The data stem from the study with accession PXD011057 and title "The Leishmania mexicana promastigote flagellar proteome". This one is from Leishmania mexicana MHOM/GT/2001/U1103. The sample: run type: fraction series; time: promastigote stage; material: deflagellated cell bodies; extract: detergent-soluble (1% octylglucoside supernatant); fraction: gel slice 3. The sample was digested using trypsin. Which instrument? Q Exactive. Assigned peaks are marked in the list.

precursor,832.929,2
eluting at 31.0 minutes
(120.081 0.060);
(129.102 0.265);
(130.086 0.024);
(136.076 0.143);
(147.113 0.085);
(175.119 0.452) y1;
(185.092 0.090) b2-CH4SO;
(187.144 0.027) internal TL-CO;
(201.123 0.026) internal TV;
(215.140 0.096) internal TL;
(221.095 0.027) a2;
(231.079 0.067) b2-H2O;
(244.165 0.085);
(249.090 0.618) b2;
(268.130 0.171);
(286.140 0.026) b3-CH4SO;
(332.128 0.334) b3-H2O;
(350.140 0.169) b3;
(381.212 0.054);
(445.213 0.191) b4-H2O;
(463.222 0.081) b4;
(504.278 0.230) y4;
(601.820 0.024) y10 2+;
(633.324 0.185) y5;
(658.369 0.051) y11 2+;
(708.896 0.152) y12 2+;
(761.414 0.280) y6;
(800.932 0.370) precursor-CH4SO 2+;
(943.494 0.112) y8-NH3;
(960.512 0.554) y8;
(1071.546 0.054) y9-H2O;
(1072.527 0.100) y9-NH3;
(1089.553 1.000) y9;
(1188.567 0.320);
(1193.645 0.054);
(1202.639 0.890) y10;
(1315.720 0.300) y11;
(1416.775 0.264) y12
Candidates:
* M(ox)TTLLEQAKETVER (0.99)
PTMs: oxidation on M1
Formula: C69H121N19O26S
Calculated mass: 1663.8451 Da
Bond coverage: 9 of 13
Precursor neutral mass: 1663.843 Da